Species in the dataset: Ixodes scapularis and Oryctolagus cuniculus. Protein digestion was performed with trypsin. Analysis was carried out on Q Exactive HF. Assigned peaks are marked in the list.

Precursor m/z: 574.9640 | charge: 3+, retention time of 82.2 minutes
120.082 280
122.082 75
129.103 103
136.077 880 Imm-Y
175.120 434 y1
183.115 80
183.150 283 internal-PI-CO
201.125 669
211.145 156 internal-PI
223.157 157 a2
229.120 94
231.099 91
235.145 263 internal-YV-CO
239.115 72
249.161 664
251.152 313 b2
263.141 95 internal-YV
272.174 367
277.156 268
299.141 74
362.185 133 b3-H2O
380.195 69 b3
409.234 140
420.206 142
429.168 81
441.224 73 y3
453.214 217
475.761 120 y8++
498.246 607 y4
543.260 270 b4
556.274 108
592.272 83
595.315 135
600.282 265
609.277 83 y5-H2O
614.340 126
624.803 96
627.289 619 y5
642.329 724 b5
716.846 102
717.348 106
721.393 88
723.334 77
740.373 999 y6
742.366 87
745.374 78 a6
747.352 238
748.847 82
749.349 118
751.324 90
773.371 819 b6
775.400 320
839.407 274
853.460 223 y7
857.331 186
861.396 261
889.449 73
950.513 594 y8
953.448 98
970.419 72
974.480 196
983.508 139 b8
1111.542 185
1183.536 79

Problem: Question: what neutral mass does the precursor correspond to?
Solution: Subtract 1.00728 from the m/z and multiply the result by 3: 1721.870 Da.

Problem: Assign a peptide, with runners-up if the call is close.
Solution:
1. HLEYVMPIIEGHER, probability 0.99
Looks chimeric with: DLM(ox)THHLNFFYDR (3+, m/z 575.60): 229.120 b2, 453.214 y3, 600.282 y4, 747.352 y5, 751.324 b6, 861.396 y6, 974.480 y7, 1111.542 y8